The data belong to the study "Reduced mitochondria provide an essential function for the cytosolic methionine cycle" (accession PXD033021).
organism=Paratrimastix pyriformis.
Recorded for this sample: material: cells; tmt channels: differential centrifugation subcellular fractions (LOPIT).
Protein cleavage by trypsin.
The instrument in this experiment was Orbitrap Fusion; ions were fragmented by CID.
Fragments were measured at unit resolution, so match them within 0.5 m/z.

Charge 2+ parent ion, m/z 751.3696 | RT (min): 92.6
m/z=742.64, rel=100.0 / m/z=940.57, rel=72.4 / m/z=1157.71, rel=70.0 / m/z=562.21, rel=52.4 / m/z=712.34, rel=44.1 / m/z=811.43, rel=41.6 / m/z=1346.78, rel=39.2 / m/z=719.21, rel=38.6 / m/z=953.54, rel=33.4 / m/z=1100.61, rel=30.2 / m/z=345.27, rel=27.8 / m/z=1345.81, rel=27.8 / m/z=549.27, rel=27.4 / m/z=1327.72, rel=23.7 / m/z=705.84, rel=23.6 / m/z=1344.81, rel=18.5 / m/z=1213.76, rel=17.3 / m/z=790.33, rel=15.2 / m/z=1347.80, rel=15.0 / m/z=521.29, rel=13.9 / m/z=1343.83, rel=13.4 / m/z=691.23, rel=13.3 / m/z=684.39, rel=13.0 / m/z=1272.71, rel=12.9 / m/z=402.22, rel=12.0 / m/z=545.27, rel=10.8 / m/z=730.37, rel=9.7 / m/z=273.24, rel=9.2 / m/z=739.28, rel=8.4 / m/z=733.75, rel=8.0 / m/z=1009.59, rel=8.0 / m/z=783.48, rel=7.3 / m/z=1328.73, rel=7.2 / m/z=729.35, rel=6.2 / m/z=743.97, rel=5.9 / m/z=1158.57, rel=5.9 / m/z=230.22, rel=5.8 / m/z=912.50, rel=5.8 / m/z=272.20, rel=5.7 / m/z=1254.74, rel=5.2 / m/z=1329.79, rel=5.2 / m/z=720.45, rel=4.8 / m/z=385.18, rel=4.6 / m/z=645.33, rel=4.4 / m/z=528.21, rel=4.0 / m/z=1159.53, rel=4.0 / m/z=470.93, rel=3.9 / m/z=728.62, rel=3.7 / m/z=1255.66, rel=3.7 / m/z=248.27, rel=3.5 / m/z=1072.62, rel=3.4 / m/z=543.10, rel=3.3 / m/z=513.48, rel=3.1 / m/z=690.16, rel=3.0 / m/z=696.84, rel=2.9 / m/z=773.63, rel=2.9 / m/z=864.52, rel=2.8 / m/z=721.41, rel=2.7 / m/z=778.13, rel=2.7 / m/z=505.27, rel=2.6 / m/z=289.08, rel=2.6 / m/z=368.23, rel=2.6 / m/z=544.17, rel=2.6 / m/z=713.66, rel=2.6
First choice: [+229.1629]-DGFYVEC[+57.0215]LNR (99%)
Formula: C63[13C]4H101N16[15N]O20S | Monoisotopic mass: 1500.7234 Da | Organism: Paratrimastix pyriformis | Precursor neutral mass: 1500.725 Da
Peak assignments: y2 (289.08), y4 (562.21), y5 (691.23), y6 (790.33), y7 (953.54), y8 (1100.61), y9 (1157.71), b1 (345.27), b3 (549.27), b4 (712.34), b5 (811.43), b6 (940.57), b8 (1213.76), b9 (1327.72), y2-NH3 (272.20), y4-NH3 (545.27), a3 (521.29), a4 (684.39), a5 (783.48), a6 (912.50), a7 (1072.62), b2 or y3 (402.22), prec-H2O 2+ (742.64), y9 isotope (1158.57), b9 isotope (1328.73)